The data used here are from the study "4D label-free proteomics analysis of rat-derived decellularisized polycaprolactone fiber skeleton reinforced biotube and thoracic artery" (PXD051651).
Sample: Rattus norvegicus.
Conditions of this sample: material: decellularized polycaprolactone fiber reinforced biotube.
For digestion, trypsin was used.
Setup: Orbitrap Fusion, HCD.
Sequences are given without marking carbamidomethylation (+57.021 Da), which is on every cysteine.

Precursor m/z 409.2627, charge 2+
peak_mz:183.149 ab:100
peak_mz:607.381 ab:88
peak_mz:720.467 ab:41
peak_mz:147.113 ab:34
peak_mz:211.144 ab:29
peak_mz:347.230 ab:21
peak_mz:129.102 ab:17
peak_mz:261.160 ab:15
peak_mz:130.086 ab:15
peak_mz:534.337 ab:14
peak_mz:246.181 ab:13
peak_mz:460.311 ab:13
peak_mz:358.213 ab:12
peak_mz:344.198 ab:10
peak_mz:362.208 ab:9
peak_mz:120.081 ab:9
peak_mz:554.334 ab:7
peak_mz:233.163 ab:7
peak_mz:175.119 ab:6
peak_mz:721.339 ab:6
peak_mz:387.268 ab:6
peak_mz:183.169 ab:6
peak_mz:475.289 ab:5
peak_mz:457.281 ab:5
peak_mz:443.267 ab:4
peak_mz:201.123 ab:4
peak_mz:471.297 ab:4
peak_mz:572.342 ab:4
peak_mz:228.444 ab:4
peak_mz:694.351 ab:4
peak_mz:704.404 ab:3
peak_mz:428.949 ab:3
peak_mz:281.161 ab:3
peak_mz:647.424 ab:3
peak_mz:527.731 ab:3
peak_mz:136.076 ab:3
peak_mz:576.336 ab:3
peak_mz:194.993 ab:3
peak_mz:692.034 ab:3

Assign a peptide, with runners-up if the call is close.
PIFITVK
Assignment confidence: 0.99

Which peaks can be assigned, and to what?
mz,ion
147.113,y1
246.181,y2
347.230,y3
460.311,y4
607.381,y5
720.467,y6
211.144,b2
358.213,b3
471.297,b4
572.342,b5
129.102,y1-H2O
130.086,y1-NH3
554.334,b5-H2O
183.149,a2
201.123,int. TV
233.163,int. IF-CO
261.160,int. IF
344.198,int. FIT-H2O
362.208,int. FIT
475.289,int. IFIT
120.081,imm(F)

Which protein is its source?
Prostaglandin F2 receptor negative regulator (Ptgfrn, Q62786), residues 816 to 822.

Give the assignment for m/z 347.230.
m/z 347.230 = y3; the last 3 residues (TVK), charge 1+.

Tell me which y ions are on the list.
y1, y2, y3, y4, y5 and y6.